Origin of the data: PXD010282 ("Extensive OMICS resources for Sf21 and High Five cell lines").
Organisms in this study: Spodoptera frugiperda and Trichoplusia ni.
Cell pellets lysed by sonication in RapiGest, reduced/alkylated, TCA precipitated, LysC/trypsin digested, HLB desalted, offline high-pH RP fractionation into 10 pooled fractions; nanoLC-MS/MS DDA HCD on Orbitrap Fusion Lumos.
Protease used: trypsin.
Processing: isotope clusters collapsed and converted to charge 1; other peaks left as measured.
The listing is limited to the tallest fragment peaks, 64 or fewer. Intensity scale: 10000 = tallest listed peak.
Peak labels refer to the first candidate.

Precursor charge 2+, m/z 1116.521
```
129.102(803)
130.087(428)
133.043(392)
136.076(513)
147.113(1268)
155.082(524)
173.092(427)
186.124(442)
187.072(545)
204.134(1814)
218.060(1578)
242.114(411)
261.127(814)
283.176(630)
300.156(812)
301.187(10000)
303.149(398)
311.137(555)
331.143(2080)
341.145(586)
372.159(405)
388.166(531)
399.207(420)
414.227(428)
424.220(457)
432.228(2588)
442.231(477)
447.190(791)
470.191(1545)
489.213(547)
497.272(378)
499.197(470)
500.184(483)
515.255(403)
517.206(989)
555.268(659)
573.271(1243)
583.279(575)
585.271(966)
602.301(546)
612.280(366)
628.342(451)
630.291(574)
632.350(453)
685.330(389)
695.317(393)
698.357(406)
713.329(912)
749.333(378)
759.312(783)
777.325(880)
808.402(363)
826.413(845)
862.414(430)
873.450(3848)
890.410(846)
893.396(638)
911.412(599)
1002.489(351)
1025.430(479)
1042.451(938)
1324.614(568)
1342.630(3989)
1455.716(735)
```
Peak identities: y1 +K at 147.113, y2 +G at 204.134, y3 +P at 301.187, y4 +M at 432.228, y6 +SI at 632.350, y9 +PGS at 873.450, y10 +E at 1002.489, y13 +PEN at 1342.630, y14 +L at 1455.716, b2 +C(+57.02)G at 218.060, b3 +L at 331.143, b4 +G at 388.166, b5 +E at 517.206, b6 +L at 630.291, b7 +M(+15.99) at 777.325, b8 +L at 890.410, y1-H2O at 129.102, y1-NH3 at 130.087, y2-H2O at 186.124, y3-H2O at 283.176, y13-H2O at 1324.614, b5-H2O at 499.197, b6-H2O at 612.280, b7-CH4SO at 713.329, b7-H2O at 759.312, b8-CH4SO at 826.413, a1 at 133.043, a3 at 303.149, a5 at 489.213, a6 at 602.301, a7 at 749.333, a8 at 862.414, internal PG at 155.082, internal GE at 187.072, internal PGS at 242.114, internal LM(+15.99) at 261.127, internal LGE at 300.156, internal PEN at 341.145, internal IMPG at 399.207, internal PGSSI at 442.231, internal GELM(+15.99) at 447.190, internal PENE at 470.191, internal PGSSIM at 573.271
Proposed sequence: C(+57.02)GLGELM(+15.99)LPENEPGSSIMPGK
Confidence: confident, 99%
Molecular formula: C93H154N24O33S3
Cleavages seen: 14 of 20
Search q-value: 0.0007
Order taken from the database: C1-G2, P9-N11, P13-S15, S16-I17